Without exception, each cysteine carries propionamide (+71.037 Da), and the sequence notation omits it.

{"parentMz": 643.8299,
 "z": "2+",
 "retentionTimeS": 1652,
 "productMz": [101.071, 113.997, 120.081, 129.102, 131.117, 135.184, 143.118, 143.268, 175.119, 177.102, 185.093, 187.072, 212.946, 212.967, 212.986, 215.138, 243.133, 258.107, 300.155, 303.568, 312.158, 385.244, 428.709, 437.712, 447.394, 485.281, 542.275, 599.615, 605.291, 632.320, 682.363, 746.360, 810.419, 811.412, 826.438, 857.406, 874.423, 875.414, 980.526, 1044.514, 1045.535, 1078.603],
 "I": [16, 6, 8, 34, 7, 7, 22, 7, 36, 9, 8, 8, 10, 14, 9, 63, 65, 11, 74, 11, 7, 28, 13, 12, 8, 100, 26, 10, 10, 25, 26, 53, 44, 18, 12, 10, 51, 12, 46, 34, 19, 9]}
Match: IEGIQNM(ox)PNVR (99%)
Mass error: +0.3 ppm | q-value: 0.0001 | Source protein: Sarcosine dehydrogenase (SARDH, E1BB28) | Residues: 302-312 | Species: Bos taurus
What each peak is: {"101.071": "imm(Q)", "175.119": "y1", "187.072": "internal EG", "215.138": "a2", "243.133": "b2", "300.155": "b3", "437.712": "y7++", "485.281": "y4", "632.320": "y5", "682.363": "y6-CH4SO", "746.360": "y6", "810.419": "y7-CH4SO", "874.423": "y7", "980.526": "y9-CH4SO", "1044.514": "y9"}

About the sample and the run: The sample is from Bos taurus. The sample: strain: German Holstein; material: kidney cortex and medulla; medium: total mixed ration, 15% crude protein. Proteolysis: trypsin. The mass spectrometer used for acquisition was Q Exactive HF.